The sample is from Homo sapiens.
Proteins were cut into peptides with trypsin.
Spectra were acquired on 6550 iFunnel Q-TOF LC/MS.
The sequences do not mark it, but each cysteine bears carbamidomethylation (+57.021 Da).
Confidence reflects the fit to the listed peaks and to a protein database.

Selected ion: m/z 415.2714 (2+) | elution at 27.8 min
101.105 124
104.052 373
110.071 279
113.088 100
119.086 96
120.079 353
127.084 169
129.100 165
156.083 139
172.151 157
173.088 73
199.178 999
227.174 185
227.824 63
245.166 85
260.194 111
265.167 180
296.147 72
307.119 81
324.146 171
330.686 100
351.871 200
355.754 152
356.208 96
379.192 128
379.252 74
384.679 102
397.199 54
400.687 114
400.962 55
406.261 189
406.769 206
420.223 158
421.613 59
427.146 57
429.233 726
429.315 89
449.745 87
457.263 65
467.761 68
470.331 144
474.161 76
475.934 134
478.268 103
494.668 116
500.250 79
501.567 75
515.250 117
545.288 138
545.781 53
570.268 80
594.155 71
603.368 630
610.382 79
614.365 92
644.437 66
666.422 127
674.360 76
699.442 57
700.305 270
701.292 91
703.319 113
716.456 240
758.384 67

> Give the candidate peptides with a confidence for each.
1) ILTIEIK, probability 85%
2) other, probability 15%

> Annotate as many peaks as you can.
199.178: a2; 603.368: y5; 716.456: y6; 406.261: p-H2O++; 227.174: b2; 260.194: y2; 457.263: internal-LTIE; 699.442: y6-NH3

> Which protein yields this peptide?
DnaJ homolog subfamily B member 4 (DNAJB4, Q9UDY4), residues 199 to 205.

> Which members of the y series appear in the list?
y2, y5 and y6.

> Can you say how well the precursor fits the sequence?
Using the theoretical m/z of 415.2733, one obtains an error of -4.6 ppm.